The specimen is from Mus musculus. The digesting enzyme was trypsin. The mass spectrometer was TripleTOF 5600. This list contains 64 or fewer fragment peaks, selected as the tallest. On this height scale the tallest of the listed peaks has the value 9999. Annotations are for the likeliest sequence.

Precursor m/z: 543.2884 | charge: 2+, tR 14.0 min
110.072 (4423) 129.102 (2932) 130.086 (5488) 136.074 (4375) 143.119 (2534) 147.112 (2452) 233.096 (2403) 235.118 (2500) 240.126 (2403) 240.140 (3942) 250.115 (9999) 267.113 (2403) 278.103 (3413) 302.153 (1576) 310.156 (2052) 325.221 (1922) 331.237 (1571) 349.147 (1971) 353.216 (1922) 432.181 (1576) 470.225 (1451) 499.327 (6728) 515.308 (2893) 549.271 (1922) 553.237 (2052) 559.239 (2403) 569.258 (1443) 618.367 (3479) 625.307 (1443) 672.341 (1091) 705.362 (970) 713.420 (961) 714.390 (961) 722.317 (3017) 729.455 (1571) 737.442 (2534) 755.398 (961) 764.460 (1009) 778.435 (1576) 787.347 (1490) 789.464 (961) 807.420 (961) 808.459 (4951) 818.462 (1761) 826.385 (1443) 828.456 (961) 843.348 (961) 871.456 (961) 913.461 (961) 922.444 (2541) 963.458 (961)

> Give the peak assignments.
imm H 110.07
y1-H2O 129.10
y1-NH3 130.09
imm Y 136.07
y1 147.11
int HP 235.12
a2 250.12
y3 331.24
b3 349.15
int PAAI 353.22
b4-H2O 432.18
y5 499.33
y7 737.44
y8 808.46
b8 826.39
b9-NH3 922.44

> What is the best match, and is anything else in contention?
NYATHPAAIK, firm, 99%

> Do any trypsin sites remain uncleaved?
No.

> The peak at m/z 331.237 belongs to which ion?
m/z: 331.237 | Ion: y3 | Description: the last 3 residues (AIK), charge 1+

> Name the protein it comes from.
Adam6 protein (Adam6a, Q32NZ3), residues 209 to 218 (not unique: other genes encoding it, 1).